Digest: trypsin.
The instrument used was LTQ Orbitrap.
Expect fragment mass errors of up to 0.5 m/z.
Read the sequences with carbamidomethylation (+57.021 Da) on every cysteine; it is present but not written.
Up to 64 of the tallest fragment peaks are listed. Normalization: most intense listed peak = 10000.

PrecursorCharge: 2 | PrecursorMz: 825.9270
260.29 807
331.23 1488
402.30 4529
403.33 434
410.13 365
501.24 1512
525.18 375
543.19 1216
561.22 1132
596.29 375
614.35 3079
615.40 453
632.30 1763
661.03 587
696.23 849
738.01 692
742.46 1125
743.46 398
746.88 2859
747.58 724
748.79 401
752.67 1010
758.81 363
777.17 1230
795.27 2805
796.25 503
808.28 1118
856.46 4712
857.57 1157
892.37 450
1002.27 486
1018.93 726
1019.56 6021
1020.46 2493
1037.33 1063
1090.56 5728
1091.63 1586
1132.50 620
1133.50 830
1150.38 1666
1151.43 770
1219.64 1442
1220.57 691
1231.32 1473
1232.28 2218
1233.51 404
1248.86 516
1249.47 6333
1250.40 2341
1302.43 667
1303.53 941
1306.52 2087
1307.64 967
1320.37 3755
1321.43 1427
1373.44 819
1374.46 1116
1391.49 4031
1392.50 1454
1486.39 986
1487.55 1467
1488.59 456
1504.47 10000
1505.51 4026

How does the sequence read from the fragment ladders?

Precursor neutral mass is 1649.839 Da (m/z 825.9270, charge state 2+).

y ladder as read from the C-terminus, with water plus a proton (19.018) as the base:
y2 260.29: +241.27 = a gap that could be K/Q + L/I
y3 331.23: +70.94 = A
y4 402.30: +71.07 = A
y5 501.24: +98.94 = V
y6 614.35: +113.11 = L/I
y7 742.46: +128.11 = K/Q
y8 856.46: +114.00 = N
y9 1019.56: +163.10 = Y
y10 1090.56: +71.00 = A
y11 1219.64: +129.08 = E
y12 1306.52: +86.88 = S
What is left from the last y ion to MH+: 344.33 = a gap of unknown composition

b series (read from the N-terminus; start 1.007, a proton):
b(n) 561.22: +560.21 = a gap of unknown composition
b(n) 632.30: +71.08 = A
b(n) 795.27: +162.97 = Y
b(n) 1037.33: +242.06 = a gap that could be E + L/I, or K/Q + N
b(n) 1150.38: +113.05 = L/I
b(n) 1249.47: +99.09 = V
b(n) 1320.37: +70.90 = A
b(n) 1391.49: +71.12 = A
b(n) 1504.47: +112.98 = L/I
Interval from the last b ion to the full peptide (MH+ less H2O): 128.37 = K/Q

So far the sequence reads <gap 344.33>SEAYN(K/Q)LVAAL(K/Q), with masses in place of the unread parts. L stands for leucine or isoleucine, which have the same mass.

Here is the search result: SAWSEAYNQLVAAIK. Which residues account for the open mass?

SAW weighs 344.148, for the gap of 344.33.
Calculated mass 1649.841 Da; observed 1649.839 Da.

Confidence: high, 99%
Labelled peaks: y2 = 260.29 | y3 = 331.23 | y4 = 402.30 | y5 = 501.24 | y6 = 614.35 | y7 = 742.46 | y8 = 856.46 | y9 = 1019.56 | y10 = 1090.56 | y11 = 1219.64 | y12 = 1306.52 | y13++ = 746.88 | b5 = 561.22 | b6 = 632.30 | b7 = 795.27 | b9 = 1037.33 | b10 = 1150.38 | b11 = 1249.47 | b12 = 1320.37 | b13 = 1391.49 | b14 = 1504.47 | y6-H2O = 596.29 | y13-H2O++ = 738.01 | b5-H2O = 543.19 | b7-H2O = 777.17 | b8-NH3 = 892.37 | b10-H2O = 1132.50 | b10-NH3 = 1133.50 | b12-H2O = 1302.43 | b12-NH3 = 1303.53 | b13-H2O = 1373.44 | b13-NH3 = 1374.46 | b14-NH3 = 1487.55 | y4 isotope = 403.33 | y6 isotope = 615.40 | y7 isotope = 743.46 | b7 isotope = 796.25 | y8 isotope = 857.57 | y9 isotope = 1020.46 | y10 isotope = 1091.63 | b10 isotope = 1151.43 | y11 isotope = 1220.57 | b11 isotope = 1250.40 | y12 isotope = 1307.64 | b12 isotope = 1321.43 | b13 isotope = 1392.50 | b14-NH3 isotope = 1488.59 | b14 isotope = 1505.51